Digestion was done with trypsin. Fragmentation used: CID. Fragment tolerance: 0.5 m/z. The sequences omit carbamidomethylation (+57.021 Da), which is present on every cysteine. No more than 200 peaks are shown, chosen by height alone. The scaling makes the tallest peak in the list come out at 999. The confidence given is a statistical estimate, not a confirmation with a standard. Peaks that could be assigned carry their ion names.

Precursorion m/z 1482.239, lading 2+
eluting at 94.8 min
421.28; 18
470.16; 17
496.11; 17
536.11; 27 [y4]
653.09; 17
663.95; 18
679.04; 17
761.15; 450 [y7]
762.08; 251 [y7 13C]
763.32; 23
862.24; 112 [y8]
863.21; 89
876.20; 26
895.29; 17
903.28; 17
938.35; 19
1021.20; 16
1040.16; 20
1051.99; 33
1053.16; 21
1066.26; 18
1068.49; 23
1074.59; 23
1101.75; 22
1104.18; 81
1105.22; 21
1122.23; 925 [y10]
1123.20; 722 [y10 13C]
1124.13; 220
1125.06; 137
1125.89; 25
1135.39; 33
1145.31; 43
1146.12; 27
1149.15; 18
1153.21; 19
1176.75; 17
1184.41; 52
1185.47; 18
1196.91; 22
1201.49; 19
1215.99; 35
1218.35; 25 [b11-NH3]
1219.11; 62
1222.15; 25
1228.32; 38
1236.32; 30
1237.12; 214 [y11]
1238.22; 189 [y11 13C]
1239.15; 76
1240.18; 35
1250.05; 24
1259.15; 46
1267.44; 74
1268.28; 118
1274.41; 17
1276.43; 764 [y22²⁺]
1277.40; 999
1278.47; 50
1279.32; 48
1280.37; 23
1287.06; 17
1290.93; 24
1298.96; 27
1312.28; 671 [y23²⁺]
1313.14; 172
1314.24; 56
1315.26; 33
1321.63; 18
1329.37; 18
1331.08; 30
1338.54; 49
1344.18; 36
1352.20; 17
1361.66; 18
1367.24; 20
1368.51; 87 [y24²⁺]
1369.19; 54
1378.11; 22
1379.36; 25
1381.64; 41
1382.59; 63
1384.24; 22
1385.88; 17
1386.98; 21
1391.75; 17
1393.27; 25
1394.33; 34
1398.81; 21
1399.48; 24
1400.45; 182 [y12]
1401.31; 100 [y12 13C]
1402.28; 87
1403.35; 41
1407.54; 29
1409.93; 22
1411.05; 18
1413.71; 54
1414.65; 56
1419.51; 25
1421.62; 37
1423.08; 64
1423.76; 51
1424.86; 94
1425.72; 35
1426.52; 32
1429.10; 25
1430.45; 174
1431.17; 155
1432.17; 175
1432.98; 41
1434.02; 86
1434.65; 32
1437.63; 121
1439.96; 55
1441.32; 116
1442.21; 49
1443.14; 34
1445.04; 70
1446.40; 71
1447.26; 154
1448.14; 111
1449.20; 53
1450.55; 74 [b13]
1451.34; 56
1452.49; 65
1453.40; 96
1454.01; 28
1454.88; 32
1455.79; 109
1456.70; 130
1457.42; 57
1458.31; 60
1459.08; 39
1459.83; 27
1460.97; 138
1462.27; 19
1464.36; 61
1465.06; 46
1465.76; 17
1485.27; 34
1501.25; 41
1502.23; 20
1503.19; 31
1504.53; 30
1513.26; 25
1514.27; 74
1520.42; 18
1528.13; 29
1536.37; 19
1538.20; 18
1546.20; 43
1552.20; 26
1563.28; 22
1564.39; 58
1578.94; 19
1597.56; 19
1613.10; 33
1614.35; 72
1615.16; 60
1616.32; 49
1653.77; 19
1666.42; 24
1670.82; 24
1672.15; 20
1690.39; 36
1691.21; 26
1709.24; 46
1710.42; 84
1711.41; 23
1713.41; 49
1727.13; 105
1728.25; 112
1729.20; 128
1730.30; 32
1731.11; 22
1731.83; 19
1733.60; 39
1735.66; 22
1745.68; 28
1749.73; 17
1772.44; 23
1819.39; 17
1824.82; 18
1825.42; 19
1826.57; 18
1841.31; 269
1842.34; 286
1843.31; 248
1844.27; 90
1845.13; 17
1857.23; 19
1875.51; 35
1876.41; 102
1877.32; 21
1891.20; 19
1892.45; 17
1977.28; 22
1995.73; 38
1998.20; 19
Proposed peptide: NLLAPSTPFFFNTLYDPYTPGADFVR [0.99]
PTMs: none; Calculated mass: 2962.4541 Da; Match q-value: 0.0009; Order not fixed by the main ion series: N1-L2, P5-T13, P17-Y18, P20-A22, D23-R26